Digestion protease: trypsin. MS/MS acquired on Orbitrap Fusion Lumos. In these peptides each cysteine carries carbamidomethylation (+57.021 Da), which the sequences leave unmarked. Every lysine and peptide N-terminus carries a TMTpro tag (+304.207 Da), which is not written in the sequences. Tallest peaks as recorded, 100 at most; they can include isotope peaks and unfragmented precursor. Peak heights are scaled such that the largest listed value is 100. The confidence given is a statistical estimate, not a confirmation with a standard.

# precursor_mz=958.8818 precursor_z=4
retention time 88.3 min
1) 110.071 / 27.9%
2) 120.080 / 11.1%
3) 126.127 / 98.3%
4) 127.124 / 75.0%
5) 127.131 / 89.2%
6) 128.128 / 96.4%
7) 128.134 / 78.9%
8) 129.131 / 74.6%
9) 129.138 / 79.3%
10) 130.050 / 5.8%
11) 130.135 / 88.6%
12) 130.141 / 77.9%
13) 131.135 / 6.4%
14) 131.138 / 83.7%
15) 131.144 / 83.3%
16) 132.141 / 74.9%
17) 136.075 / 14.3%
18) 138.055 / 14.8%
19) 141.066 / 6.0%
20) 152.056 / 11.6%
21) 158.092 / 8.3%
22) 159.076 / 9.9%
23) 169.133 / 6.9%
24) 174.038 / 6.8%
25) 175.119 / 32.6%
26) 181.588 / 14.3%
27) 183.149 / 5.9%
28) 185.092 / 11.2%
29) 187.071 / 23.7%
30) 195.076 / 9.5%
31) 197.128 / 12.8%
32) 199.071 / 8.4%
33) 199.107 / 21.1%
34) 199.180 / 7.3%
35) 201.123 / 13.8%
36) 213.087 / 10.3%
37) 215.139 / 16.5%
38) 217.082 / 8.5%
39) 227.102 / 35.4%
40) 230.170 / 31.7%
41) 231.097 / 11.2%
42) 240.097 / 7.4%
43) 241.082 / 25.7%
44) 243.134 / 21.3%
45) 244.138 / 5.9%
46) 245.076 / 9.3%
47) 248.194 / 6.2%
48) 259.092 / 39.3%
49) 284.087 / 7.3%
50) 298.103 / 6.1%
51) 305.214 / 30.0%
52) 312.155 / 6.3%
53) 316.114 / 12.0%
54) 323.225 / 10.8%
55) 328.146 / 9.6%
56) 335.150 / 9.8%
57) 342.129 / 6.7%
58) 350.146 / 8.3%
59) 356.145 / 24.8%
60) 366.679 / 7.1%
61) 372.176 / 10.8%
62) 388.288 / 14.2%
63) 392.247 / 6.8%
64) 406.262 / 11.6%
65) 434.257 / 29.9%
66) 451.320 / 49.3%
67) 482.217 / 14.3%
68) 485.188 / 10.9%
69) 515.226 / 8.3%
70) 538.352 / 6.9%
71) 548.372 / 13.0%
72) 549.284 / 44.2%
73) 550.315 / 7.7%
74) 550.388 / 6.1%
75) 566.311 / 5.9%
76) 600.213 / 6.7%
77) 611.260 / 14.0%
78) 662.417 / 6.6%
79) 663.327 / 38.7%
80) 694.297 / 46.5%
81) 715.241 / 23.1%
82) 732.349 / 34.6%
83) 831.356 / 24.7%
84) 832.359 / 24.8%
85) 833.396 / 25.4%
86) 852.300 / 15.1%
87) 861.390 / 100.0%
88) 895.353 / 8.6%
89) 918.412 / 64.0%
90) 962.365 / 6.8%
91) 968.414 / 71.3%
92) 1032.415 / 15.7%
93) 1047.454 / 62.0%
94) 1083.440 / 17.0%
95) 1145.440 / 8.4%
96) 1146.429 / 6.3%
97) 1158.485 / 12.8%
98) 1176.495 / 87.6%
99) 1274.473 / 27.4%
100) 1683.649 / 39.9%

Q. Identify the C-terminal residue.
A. R (arginine).

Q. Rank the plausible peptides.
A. EDNS[+79.9663]EGEEILEEVGGDPEEEDDHHM[+15.9949]EFCR [99%]

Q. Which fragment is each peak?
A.
b5-H3PO4 861.390
reporter ion 126.127
reporter ion 128.128
reporter ion 127.131
reporter ion 130.135
b8-H3PO4 1176.495
reporter ion 131.138
reporter ion 131.144
reporter ion 129.138
reporter ion 128.134
reporter ion 130.141
reporter ion 127.124
reporter ion 132.141
reporter ion 129.131
y7-CH4SO 968.414
b6-H3PO4 918.412
b7-H3PO4 1047.454
y5-CH4SO 694.297
b2 549.284
b3 663.327
b4-H3PO4 732.349
y1 175.119
intact tag 305.214
b1 434.257
imm H 110.071
b8 1274.473
internal PEE 356.145
y6-CH4SO M+1 832.359
y6-CH4SO 831.356
internal PEEEDD 715.241
y8-CH4SO 1083.440
y7 1032.415
y3 482.217
y4 611.260
internal EGE 316.114
a1 406.262
imm F 120.080
internal PEEE 485.188
internal EEI 372.176
y2 335.150
y6 895.353
b7 1145.440
y1-NH3 158.092
internal DPE 342.129
internal PEEED 600.213
reporter ion 131.135
internal EGE-H2O 298.103

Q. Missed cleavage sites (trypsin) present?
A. None.